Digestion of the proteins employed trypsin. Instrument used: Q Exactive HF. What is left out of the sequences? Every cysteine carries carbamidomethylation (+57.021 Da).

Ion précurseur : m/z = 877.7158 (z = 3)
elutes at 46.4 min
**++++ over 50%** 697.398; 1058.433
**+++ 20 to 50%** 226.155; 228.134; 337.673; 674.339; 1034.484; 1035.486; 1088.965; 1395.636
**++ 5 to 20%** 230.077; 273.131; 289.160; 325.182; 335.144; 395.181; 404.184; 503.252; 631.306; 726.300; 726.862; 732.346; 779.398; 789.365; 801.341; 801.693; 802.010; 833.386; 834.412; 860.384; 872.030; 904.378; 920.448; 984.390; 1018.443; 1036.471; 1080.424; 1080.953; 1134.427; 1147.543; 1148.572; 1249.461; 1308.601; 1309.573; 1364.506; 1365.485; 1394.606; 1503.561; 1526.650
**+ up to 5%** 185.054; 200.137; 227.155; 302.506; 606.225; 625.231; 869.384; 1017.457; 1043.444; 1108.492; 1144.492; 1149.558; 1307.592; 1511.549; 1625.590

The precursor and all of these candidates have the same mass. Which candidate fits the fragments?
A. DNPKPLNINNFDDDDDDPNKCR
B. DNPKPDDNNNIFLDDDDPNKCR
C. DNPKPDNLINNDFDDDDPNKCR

A, DNPKPLNINNFDDDDDDPNKCR.

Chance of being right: 99%
Annotation: y2 335.144, y5 674.339, y5^2 337.673, y6 789.365, y6^2 395.181, y7 904.378, y9 1134.427, y10 1249.461, y10^2 625.231, y11 1364.506, y12 1511.549, y13 1625.590, y18^2 1088.965, b2 230.077, b7 779.398, y18-17^2 1080.424, y19-17^2 1144.492, precursor-17^3 872.030, internal PLN 325.182
Further peaks fit a co-eluting peptide: INMSCINSTTGAVDNR, charge 2, m/z 876.90; its peaks: y2 289.160, y3 404.184, y4 503.252, y6 631.306, y12 1307.592